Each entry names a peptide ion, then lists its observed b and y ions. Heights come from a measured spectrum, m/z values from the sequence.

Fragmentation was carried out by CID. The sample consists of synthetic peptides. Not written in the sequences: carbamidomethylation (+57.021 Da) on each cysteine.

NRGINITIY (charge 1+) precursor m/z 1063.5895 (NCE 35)
328.173,6 (b3)
396.213,14 (y3)
441.257,26 (b4)
509.297,18 (y4)
555.300,76 (b5)
623.340,46 (y5)
668.384,57 (b6)
736.424,22 (y6)
769.432,143 (b7)
793.445,17 (y7)
882.516,999 (b8)
949.547,29 (y8)

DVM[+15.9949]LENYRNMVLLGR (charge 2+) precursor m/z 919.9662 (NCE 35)
345.224,48 (y3)
362.138,22 (b3)
401.734,20 (y7^2)
458.309,83 (y4)
475.222,16 (b4)
519.240,11 (b8^2)
557.377,42 (y5)
561.316,60 (y9^2)
576.261,31 (b9^2)
604.265,40 (b5)
618.338,392 (y10^2)
641.781,34 (b10^2)
682.859,38 (y11^2)
688.417,84 (y6)
691.316,45 (b11^2)
718.308,20 (b6)
739.401,112 (y12^2)
747.858,46 (b12^2)
802.460,155 (y7)
804.400,34 (b13^2)
812.919,94 (y13^2)
832.910,49 (b14^2)
862.453,999 (y14^2)
881.371,58 (b7)
958.561,8 (y8)
1037.472,22 (b8)
1121.625,21 (y9)
1151.515,26 (b9)
1235.668,15 (y10)
1282.555,40 (b10)
1364.710,21 (y11)
1381.624,57 (b11)
1477.794,12 (y12)
1494.708,44 (b12)
1607.792,20 (b13)
1664.813,55 (b14)

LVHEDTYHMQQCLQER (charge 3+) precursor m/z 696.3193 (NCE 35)
213.160,5 (b2)
216.614,1 (y3^2)
240.134,9 (b4^2)
273.156,3 (y4^2)
304.162,29 (y2)
348.172,5 (b6^2)
350.219,152 (b3)
353.171,14 (y5^2)
417.200,41 (y6^2)
432.220,47 (y3)
479.261,68 (b4)
481.230,20 (y7^2)
498.233,177 (b8^2)
545.304,88 (y4)
546.750,108 (y8^2)
563.753,93 (b9^2)
594.288,82 (b5)
615.279,129 (y9^2)
627.782,139 (b10^2)
705.335,100 (y5)
747.335,190 (y11^2)
771.827,43 (b12^2)
804.848,430 (y12^2)
828.369,35 (b13^2)
833.393,209 (y6)
858.399,54 (b7)
869.370,915 (y13^2)
892.398,57 (b14^2)
937.899,999 (y14^2)
956.919,71 (b15^2)
961.452,220 (y7)
987.433,31 (y15^2)
995.458,74 (b8)
1092.492,145 (y8)
1126.499,27 (b9)
1229.551,24 (y9)
1254.557,15 (b10)
1392.615,8 (y10)
1493.662,4 (y11)
1542.646,2 (b12)

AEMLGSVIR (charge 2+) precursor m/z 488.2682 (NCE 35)
175.119,38 (y1)
201.087,249 (b2)
266.166,2 (y5^2)
288.203,85 (y2)
322.708,2 (y6^2)
332.127,266 (b3)
387.271,64 (y3)
388.228,240 (y7^2)
445.212,439 (b4)
452.750,22 (y8^2)
474.303,135 (y4)
502.233,62 (b5)
531.325,999 (y5)
589.265,38 (b6)
644.409,385 (y6)
688.333,43 (b7)
775.449,584 (y7)
801.417,51 (b8)
904.492,2 (y8)

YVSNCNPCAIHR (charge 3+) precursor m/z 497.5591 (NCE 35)
175.119,8 (y1)
213.135,2 (y3^2)
248.653,1 (y4^2)
263.139,134 (b2)
312.178,11 (y2)
328.668,2 (y5^2)
350.171,9 (b3)
377.195,36 (y6^2)
425.262,14 (y3)
434.216,11 (y7^2)
464.214,7 (b4)
496.299,2 (y4)
514.232,34 (y8^2)
571.253,26 (y9^2)
614.769,999 (y10^2)
624.245,8 (b5)
656.330,7 (y5)
658.779,6 (b11^2)
664.303,55 (y11^2)
738.288,8 (b6)
753.382,15 (y6)
835.340,1 (b7)
867.425,3 (y7)
995.371,1 (b8)
1027.456,1 (y8)
1066.408,1 (b9)

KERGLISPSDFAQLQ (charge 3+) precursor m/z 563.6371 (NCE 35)
236.137,1 (b4^2)
258.145,1 (b2)
260.160,58 (y2)
292.679,1 (b5^2)
349.221,19 (b6^2)
388.219,9 (y3)
392.737,8 (b7^2)
414.246,1 (b3)
441.264,1 (b8^2)
459.256,4 (y4)
471.267,2 (b4)
484.780,2 (b9^2)
542.293,13 (b10^2)
584.352,1 (b5)
606.325,4 (y5)
615.828,23 (b11^2)
651.346,66 (b12^2)
697.436,3 (b6)
715.375,513 (b13^2)
716.383,70 (y13^2)
721.352,1 (y6)
771.917,999 (b14^2)
780.904,3 (y14^2)
784.468,1 (b7)
808.384,1 (y7)
881.520,1 (b8)
905.436,3 (y8)
992.468,5 (y9)
1083.579,1 (b10)
1105.552,1 (y10)
1301.685,1 (b12)

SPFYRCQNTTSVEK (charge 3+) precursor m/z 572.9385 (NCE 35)
185.092,38 (b2)
188.116,1 (y3^2)
276.155,13 (y2)
326.166,12 (b5^2)
332.160,56 (b3)
375.224,9 (y3)
389.701,5 (y7^2)
406.181,11 (b6^2)
453.730,4 (y8^2)
462.256,36 (y4)
470.211,25 (b7^2)
495.224,20 (b4)
527.232,57 (b8^2)
533.745,19 (y9^2)
563.304,141 (y5)
577.756,1 (b9^2)
611.796,97 (y10^2)
628.280,8 (b10^2)
651.325,16 (b5)
664.351,74 (y6)
671.796,7 (b11^2)
693.328,540 (y11^2)
721.330,14 (b12^2)
766.862,999 (y12^2)
778.394,66 (y7)
785.851,13 (b13^2)
811.356,8 (b6)
815.388,48 (y13^2)
906.453,7 (y8)
939.414,8 (b7)
1053.457,4 (b8)
1066.483,6 (y9)
1154.505,1 (b9)
1222.584,1 (y10)
1255.552,1 (b10)
1342.584,1 (b11)
1441.653,1 (b12)

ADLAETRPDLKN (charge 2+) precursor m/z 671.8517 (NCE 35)
261.156,71 (y2)
300.155,172 (b3)
371.193,68 (b4)
374.240,359 (y3)
379.196,1 (b7^2)
422.238,9 (y7^2)
485.235,1 (b9^2)
486.759,31 (y8^2)
489.267,6 (y4)
500.235,93 (b5)
522.278,104 (y9^2)
541.777,20 (b10^2)
578.820,999 (y10^2)
586.320,189 (y5)
601.283,36 (b6)
605.825,82 (b11^2)
636.333,42 (y11^2)
742.421,105 (y6)
757.384,457 (b7)
843.468,284 (y7)
854.437,9 (b8)
969.464,926 (b9)
972.511,191 (y8)
1043.548,102 (y9)
1082.548,437 (b10)
1156.632,11 (y10)
1210.643,68 (b11)
1271.659,1 (y11)

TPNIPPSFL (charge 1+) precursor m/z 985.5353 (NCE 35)
279.170,2 (y2)
313.151,3 (b3)
366.202,1 (y3)
426.235,21 (b4)
463.255,37 (y4)
523.287,9 (b5)
560.308,999 (y5)
620.340,3 (b6)
673.392,65 (y6)
707.372,27 (b7)
787.435,21 (y7)
854.441,149 (b8)
884.488,10 (y8)

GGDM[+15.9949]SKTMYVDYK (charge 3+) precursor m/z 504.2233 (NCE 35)
147.113,31 (y1)
213.105,12 (y3^2)
230.077,66 (b3)
262.639,45 (y4^2)
296.623,40 (b6^2)
310.176,902 (y2)
344.171,169 (y5^2)
347.147,105 (b7^2)
377.113,74 (b4)
409.691,212 (y6^2)
412.667,359 (b8^2)
425.203,334 (y3)
460.215,293 (y7^2)
464.145,69 (b5)
524.263,483 (y8^2)
524.271,483 (y4)
543.733,200 (b10^2)
567.779,155 (y9^2)
592.240,529 (b6)
601.247,978 (b11^2)
641.296,278 (y10^2)
682.779,67 (b12^2)
687.335,999 (y5)
693.287,188 (b7)
727.321,103 (y12^2)
818.375,186 (y6)
824.328,226 (b8)
919.423,23 (y7)
987.391,46 (b9)
1201.486,2 (b11)